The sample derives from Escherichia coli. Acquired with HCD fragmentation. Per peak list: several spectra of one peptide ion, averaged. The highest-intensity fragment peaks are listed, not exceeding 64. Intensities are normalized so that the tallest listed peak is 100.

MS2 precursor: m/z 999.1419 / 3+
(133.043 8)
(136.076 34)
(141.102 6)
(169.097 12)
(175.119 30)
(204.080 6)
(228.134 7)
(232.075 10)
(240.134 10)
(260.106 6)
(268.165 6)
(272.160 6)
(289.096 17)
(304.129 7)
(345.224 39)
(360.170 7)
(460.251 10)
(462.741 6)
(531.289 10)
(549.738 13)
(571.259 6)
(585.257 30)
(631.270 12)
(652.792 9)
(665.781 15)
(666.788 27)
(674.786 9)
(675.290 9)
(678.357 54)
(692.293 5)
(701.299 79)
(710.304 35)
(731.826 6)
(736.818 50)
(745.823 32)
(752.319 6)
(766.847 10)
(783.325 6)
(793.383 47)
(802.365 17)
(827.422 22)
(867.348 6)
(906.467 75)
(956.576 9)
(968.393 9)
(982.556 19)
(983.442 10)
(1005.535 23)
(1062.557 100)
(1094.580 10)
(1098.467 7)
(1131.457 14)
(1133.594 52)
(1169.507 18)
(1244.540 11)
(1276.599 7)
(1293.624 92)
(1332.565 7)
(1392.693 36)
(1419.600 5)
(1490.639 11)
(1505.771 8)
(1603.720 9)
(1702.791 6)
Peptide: APAMM[Oxidation]AGHSLGEYSALVC[Carbamidomethyl]AGVIDFADAVR
Reliability: 55%
Competing matches: APAM[Oxidation]MAGHSLGEYSALVC[Carbamidomethyl]AGVIDFADAVR (45%)
Too few site-determining ions to place the modification firmly.
Protein's organism: Escherichia coli
Interpreted peaks, assuming the first: 175.12 is y1 | 345.22 is y3 | 460.25 is y4 | 531.29 is y5 | 678.36 is y6 | 793.38 is y7 | 906.47 is y8 | 1005.54 is y9 | 1062.56 is y10 | 1133.59 is y11 | 1293.62 is y12 | 1392.69 is y13 | 1505.77 is y14 | 169.10 is b2 | 240.13 is b3 | 783.33 is b8 | 983.44 is b10 | 1169.51 is b12 | 585.26 is b12 2+ | 1332.57 is b13 | 666.79 is b13 2+ | 1419.60 is b14 | 710.30 is b14 2+ | 1490.64 is b15 | 745.82 is b15 2+ | 1603.72 is b16 | 802.37 is b16 2+ | 1702.79 is b17 | 1276.60 is y12-NH3 | 701.30 is b14-H2O 2+ | 736.82 is b15-H2O 2+ | 141.10 is a2 | 204.08 is internal-C[Carbamidomethyl]A-CO | 228.13 is internal-AGV | 232.08 is internal-C[Carbamidomethyl]A | 260.11 is internal-VC[Carbamidomethyl] | 272.16 is internal-SAL | 289.10 is internal-C[Carbamidomethyl]AG | 133.04 is immonium C(cam) | 136.08 is immonium Y